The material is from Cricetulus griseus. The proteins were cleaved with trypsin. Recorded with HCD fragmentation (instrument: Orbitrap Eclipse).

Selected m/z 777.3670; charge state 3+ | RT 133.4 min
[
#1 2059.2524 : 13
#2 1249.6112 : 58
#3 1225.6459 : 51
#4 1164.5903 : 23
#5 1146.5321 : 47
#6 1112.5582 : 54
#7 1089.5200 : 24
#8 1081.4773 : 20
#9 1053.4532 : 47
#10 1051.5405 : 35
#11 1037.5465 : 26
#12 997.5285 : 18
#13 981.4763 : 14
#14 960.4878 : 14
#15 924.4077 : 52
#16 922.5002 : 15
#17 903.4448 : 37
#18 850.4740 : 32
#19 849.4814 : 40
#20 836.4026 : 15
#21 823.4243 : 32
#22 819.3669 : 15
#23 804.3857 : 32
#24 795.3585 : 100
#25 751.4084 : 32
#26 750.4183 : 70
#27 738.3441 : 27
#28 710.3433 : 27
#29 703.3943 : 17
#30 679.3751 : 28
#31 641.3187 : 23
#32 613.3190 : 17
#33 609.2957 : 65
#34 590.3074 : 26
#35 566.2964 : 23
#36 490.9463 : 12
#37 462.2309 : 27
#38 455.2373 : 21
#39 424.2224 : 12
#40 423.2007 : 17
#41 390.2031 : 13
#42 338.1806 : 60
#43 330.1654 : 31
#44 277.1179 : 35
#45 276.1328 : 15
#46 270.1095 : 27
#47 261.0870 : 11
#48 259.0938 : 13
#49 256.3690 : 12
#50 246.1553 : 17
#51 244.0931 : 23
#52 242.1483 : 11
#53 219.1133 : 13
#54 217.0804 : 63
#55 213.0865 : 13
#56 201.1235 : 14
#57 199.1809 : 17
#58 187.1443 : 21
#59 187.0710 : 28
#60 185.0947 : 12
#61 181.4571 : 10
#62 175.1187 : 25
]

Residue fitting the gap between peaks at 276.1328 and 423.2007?
For a gap of 147.0679, the match is phenylalanine (F), with residue mass 147.0684.

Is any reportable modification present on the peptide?
No, none to report.

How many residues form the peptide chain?
Residues: 20.

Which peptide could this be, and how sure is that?
#1 QFFIGENMNPDGMVALLDYR	99%

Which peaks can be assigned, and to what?
750.4183 = y6; 338.1806 = y2; 1249.6112 = y11; 849.4814 = y7; 679.3751 = y5; 270.1095 = internal PDG; 1037.5465 = y9; 175.1187 = y1; 566.2964 = y4; 1081.4773 = b9; 423.2007 = b3; 836.4026 = b7; 819.3669 = b7-NH3; 276.1328 = b2

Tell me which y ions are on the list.
y1, y2, y4, y5, y6, y7, y9 and y11.

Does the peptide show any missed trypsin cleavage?
Zero.

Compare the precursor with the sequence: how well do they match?
-3.4 ppm, based on a calculated m/z of 777.3697.